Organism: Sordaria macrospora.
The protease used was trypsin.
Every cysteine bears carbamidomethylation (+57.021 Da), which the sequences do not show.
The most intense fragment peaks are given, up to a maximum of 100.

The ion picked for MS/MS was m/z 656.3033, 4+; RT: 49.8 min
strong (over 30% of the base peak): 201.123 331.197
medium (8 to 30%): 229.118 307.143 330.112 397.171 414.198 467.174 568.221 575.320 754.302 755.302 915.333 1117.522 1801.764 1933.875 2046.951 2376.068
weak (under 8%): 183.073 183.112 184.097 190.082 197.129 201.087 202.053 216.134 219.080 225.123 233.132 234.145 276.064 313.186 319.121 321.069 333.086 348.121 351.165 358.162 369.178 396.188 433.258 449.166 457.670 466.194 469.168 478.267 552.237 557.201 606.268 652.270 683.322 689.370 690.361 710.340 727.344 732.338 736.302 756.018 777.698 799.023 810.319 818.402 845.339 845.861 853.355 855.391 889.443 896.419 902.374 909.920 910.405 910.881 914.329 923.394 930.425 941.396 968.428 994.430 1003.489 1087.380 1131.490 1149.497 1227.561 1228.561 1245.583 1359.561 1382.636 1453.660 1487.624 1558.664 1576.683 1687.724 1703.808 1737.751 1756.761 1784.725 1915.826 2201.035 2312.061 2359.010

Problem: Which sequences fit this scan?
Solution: DIEAM(+15.99)IDDHIAHQNNAENPFPSK
Confidence in the match: secure, 99%
Other possibilities: none

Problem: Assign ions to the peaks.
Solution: 201.087 (internal-EA), 201.123 (a2), 216.134 (y2-H2O), 219.080 (internal-AM(+15.99)), 229.118 (b2), 234.145 (y2), 313.186 (y3-H2O), 330.112 (internal-EAM(+15.99)-H2O), 331.197 (y3), 348.121 (internal-EAM(+15.99)), 358.162 (b3), 478.267 (y4), 575.320 (y5), 683.322 (y12-NH3^2), 689.370 (y6), 727.344 (y13^2), 818.402 (y7), 889.443 (y8), 909.920 (y16^2), 1003.489 (y9), 1117.522 (y10), 1227.561 (y11-H2O), 1228.561 (y11-NH3), 1245.583 (y11), 1382.636 (y12), 1453.660 (y13), 1703.808 (y15), 1915.826 (b17-H2O), 1933.875 (y17), 2046.951 (y18), 2201.035 (y20-CH4SO), 2376.068 (y21-H2O)

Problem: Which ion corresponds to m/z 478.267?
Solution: That peak, m/z 478.267, is y4: the last 4 residues (FPSK), charge 1+.

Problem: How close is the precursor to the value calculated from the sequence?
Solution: m/z calculated: 656.3027. Resulting error: +0.9 ppm.

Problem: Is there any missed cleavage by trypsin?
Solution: No site was missed.

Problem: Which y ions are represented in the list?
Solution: y2, y3, y4, y5, y6, y7, y8, y9, y10, y11, y12, y13, y15, y16, y17 and y18.